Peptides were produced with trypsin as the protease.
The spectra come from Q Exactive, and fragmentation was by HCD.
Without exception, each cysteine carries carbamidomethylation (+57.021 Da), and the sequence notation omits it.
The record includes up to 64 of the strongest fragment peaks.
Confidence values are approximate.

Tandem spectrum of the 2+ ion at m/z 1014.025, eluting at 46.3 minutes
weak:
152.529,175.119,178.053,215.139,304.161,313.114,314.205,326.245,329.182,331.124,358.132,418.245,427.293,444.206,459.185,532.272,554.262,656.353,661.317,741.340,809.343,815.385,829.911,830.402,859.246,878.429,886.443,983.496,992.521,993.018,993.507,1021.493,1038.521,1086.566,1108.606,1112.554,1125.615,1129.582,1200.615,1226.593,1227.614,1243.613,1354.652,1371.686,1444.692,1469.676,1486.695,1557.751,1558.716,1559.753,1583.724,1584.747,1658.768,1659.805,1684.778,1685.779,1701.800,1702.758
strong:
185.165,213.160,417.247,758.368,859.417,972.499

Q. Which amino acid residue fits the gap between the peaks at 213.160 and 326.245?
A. Gap 113.085: leucine or isoleucine (L/I), residue mass 113.084.

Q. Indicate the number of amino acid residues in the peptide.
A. The peptide has 17 residues.

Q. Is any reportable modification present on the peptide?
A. Yep: citrullination on R9.

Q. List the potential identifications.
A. IVITNDQNR(cit)LTPEDIER (prob. 90%)

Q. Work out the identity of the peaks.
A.
175.119,y1
185.165,a2
213.160,b2
215.139,internal IT
304.161,y2
313.114,internal TND-18
314.205,internal VIT
326.245,b3
329.182,internal ITN
331.124,internal TND
417.247,y3
427.293,b4
444.206,internal ITND
459.185,internal TNDQ
532.272,y4
656.353,b6
661.317,y5
741.340,y6-17
758.368,y6
859.417,y7
972.499,y8
1038.521,b9-17
1112.554,y9-17
1129.582,y9
1226.593,y10-17
1243.613,y10
1354.652,y11-17
1371.686,y11
1469.676,y12-17
1486.695,y12
1583.724,y13-17
1684.778,y14-17
1685.779,y14-17 iso1
1701.800,y14

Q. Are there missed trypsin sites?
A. None present.